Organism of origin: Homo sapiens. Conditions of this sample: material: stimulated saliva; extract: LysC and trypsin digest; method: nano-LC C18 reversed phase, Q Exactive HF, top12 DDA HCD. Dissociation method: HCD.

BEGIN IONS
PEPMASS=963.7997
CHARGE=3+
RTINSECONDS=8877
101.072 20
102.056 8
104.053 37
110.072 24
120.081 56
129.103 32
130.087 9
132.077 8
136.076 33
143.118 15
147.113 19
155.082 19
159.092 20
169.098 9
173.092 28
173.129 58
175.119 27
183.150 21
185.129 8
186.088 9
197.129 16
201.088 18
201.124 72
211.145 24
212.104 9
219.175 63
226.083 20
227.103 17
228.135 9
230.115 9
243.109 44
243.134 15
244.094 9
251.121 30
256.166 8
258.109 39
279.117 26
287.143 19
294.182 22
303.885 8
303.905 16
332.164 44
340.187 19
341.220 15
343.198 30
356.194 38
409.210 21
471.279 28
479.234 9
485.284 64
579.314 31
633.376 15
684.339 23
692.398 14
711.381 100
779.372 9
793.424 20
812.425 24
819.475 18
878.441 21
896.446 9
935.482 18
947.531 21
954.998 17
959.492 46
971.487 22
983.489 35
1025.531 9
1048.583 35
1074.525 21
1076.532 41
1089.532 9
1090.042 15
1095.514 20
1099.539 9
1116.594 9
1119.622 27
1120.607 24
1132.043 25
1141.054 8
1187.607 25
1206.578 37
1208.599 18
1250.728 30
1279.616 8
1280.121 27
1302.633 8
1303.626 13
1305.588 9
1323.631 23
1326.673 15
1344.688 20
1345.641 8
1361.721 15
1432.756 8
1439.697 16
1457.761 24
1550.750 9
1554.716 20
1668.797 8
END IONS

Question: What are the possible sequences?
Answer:
1) SLMFMQWGQLLDHDLDFTPEPAARA (99%)

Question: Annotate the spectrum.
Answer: 101.072 -> Imm-Q, 102.056 -> Imm-E, 104.053 -> Imm-M, 110.072 -> Imm-H, 120.081 -> Imm-F, 159.092 -> Imm-W, 173.129 -> a2, 201.124 -> b2, 332.164 -> b3, 356.194 -> y7^2, 479.234 -> b4, 485.284 -> y5, 711.381 -> y7, 812.425 -> y8, 959.492 -> y9, 983.489 -> y18^2, 1074.525 -> y10, 1076.532 -> y19^2, 1132.043 -> y20-NH3^2, 1187.607 -> y11, 1279.616 -> y22^2, 1302.633 -> y12, 1439.697 -> y13, 1554.716 -> y14

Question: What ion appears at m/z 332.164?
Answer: The peak at m/z 332.164 is the ion b3, which here means the first 3 residues (SLM), charge 1+.

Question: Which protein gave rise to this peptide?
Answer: Myeloperoxidase (MPO, P05164), residues 249 to 273.

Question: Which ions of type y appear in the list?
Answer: y5, y7, y8, y9, y10, y11, y12, y13, y14, y18, y19 and y22.